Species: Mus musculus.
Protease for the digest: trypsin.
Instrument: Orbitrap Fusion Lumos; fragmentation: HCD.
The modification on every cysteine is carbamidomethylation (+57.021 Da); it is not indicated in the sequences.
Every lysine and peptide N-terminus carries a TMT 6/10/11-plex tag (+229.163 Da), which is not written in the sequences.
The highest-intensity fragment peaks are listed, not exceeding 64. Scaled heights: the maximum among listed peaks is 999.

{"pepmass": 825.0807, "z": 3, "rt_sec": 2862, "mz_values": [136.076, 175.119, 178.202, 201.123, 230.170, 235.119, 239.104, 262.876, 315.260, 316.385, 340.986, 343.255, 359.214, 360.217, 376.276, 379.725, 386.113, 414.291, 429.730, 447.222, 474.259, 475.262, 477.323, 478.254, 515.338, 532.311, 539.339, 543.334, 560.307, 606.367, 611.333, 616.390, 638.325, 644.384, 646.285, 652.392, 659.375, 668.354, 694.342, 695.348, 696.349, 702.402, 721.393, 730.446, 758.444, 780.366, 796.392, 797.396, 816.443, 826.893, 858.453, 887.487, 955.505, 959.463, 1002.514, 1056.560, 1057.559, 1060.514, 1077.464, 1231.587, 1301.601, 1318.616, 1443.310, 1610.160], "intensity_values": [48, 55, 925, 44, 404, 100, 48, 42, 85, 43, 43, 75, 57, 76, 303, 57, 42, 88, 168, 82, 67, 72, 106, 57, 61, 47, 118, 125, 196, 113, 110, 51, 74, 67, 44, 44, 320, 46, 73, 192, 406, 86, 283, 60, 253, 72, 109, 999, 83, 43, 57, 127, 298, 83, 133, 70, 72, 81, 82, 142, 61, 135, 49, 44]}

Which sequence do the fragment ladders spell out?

Precursor m/z 825.0807, charge 3+, neutral mass 2472.220 Da.

y ions read from the C-terminal end; the starting point is water plus a proton (19.018):
y1 376.276: +357.258 = K(+229.16)
y2 477.323: +101.047 = T
y3 606.367: +129.044 = E
y4 721.393: +115.026 = D
y5 858.453: +137.060 = H
y6 955.505: +97.052 = P
y7 1056.560: +101.055 = T
What remains between the final y ion and the whole peptide (MH+)? 1416.67 = a gap of unknown composition

b series, N-terminal residue first, counted from a proton (1.007):
b2 447.222: +446.215 = tentatively C(+57.02) + G, after taking off the terminal +229.16, order unknown
b3 560.307: +113.085 = L/I
b4 659.375: +99.068 = V
b5 758.444: +99.069 = V
b6 887.487: +129.043 = E
b7 1002.514: +115.027 = D
b9 1231.587: +229.073 = tentatively D + N, order unknown
b10 1318.616: +87.029 = S

Between the cleavages of b 1318.616 and y 1056.560, by the precursor mass: 99.06 = V

These singly charged ions give only part of the sequence: (446.215 Da)LVVED(229.073 Da)SVTPHDETK. Mass does not tell L from I, so L stands for either.

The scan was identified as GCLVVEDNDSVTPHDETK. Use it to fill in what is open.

446.215 Da is (+229.16)-GC(+57.02), whose residues add up to 446.215.
229.073 Da is ND, whose residues add up to 229.070.
Whole peptide: calculated 2472.221 Da, measured 2472.220.

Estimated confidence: 99%
Labelled peaks: 230.170 (whole tag); 376.276 (y1+); 429.730 (y5++); 447.222 (b2+); 477.323 (y2+); 478.254 (y6++); 532.311 (a3+); 560.307 (b3+); 606.367 (y3+); 659.375 (b4+); 721.393 (y4+); 730.446 (a5+); 758.444 (b5+); 858.453 (y5+); 887.487 (b6+); 955.505 (y6+); 1002.514 (b7+); 1056.560 (y7+); 1057.559 (y7+ 13C); 1231.587 (b9+); 1301.601 (b10-NH3+); 1318.616 (b10+)